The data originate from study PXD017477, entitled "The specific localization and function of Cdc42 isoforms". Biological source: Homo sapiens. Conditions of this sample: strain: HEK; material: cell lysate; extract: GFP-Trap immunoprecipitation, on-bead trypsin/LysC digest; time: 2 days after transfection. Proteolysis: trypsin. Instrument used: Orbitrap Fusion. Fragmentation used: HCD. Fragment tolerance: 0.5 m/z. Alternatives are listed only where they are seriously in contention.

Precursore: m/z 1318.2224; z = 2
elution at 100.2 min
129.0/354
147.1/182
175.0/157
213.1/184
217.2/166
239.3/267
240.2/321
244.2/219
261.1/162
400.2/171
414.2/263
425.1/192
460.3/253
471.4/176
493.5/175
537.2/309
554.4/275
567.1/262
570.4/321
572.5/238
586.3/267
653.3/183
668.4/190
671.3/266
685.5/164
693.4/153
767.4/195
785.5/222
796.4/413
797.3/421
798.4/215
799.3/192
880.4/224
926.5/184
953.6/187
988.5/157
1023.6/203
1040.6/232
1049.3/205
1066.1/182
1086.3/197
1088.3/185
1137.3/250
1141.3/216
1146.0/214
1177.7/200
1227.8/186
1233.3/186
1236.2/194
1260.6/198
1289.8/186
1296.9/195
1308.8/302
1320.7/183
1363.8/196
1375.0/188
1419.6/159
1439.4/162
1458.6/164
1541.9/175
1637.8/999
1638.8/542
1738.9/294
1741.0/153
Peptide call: VTNVGSLLLTPQENESLFTFLGKK (confidence 90%)
Elemental formula: C120H195N29O37; Calculated mass: 2634.4269 Da; Precursor mass error: +1.3 ppm; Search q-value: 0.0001; Taxon: Homo sapiens; Observed mass: 2634.430 Da; Residues whose order the peaks leave open: V1-V4, G5-L7, P11-E15, L17-F18, T19-K23
Peaks accounted for:
147.1	y1
693.4	y6
953.6	y8
1040.6	y9
1637.8	y14
1738.9	y15
926.5	y16++
414.2	b4
671.3	b7
129.0	y1-H2O
1023.6	y9-NH3
653.3	b7-H2O
767.4	b8-NH3
880.4	b9-NH3
1308.8	precursor-H2O++
1638.8	y14 M+1